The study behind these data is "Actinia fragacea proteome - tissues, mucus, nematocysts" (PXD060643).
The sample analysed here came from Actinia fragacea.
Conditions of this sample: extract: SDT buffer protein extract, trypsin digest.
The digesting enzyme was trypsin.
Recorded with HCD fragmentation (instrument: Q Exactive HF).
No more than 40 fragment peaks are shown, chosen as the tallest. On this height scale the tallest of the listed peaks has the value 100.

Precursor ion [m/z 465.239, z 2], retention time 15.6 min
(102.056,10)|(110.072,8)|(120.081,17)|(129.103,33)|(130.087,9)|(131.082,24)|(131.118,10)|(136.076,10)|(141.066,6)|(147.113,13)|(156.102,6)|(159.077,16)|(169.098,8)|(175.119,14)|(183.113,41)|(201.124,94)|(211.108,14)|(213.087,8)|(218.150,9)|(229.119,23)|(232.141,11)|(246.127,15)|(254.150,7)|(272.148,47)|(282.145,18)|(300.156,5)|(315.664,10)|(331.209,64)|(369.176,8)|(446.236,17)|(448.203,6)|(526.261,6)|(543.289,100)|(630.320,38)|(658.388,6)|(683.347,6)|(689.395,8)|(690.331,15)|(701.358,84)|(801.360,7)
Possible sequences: {"EVASPDVGR": "99%"}
Molecular formula: C38H64N12O15
Intensity explained: 73%
Bonds covered: 7 of 8
Source protein: Flotillin-2a-like (LOC116288931, A0A6P8H8U5)
Location: 136-144
Order taken from the database: E1-V2
Annotated peaks: 102.06 a1; 131.08 int AS-CO; 141.07 int AS-H2O; 159.08 int AS; 175.12 y1; 201.12 a2; 211.11 b2-H2O; 213.09 int PD; 229.12 b2; 232.14 y2; 272.15 y5^2; 282.15 b3-H2O; 300.16 b3; 315.66 y6^2; 331.21 y3; 369.18 b4-H2O; 446.24 y4; 526.26 y5-NH3; 543.29 y5; 630.32 y6; 683.35 y7-H2O; 701.36 y7